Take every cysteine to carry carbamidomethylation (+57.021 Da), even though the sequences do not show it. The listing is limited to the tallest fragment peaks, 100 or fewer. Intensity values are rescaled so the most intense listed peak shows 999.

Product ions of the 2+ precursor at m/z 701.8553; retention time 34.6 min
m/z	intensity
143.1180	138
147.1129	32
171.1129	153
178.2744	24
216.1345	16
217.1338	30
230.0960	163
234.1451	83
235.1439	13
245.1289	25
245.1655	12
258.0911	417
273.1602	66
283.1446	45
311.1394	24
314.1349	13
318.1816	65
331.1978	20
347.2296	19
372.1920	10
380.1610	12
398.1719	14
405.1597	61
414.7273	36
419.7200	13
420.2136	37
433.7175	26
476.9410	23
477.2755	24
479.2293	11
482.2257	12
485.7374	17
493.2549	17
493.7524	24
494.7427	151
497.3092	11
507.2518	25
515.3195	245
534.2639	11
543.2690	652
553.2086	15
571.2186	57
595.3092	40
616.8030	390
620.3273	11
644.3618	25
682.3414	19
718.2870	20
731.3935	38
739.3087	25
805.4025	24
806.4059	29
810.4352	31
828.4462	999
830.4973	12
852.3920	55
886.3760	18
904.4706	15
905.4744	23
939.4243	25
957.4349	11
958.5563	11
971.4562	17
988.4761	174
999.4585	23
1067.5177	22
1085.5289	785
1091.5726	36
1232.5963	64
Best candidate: AVFPCPSEPALSK - 0.99
Mods: only the fixed ones
Monoisotopic mass: 1401.6962 Da
Share of listed intensity explained: 86%
Cleavages seen: 10 of 12
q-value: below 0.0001
Organism: Homo sapiens
Observed mass: 1401.696 Da
Stretches of unproven order: A1-V2, P9-A10
Assigned peaks: 143.12 [a2], 147.11 [y1], 171.11 [b2], 216.13 [y2-H2O], 217.13 [int(FP-CO)], 230.10 [int(PC-CO)], 234.15 [y2], 245.13 [int(FP)], 258.09 [int(PC)], 314.13 [int(PSE)], 318.18 [b3], 347.23 [y3], 405.16 [int(FPC)], 414.73 [y8^2], 482.23 [int(PSEPA)], 485.74 [y9-H2O^2], 494.74 [y9^2], 497.31 [y5-H2O], 515.32 [y5], 534.26 [y10-H2O^2], 543.27 [y10^2], 571.22 [int(PCPSE)], 595.31 [int(PSEPAL)], 616.80 [y11^2], 644.36 [y6], 731.39 [y7], 810.44 [y8-H2O], 828.45 [y8], 971.46 [y9-NH3], 988.48 [y9], 1067.52 [y10-H2O], 1085.53 [y10], 1232.60 [y11]

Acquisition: Species listed for the study: Homo sapiens and Mus musculus. The proteins were cleaved with trypsin. The mass spectrometer used was Orbitrap Fusion Lumos, with HCD as the fragmentation method.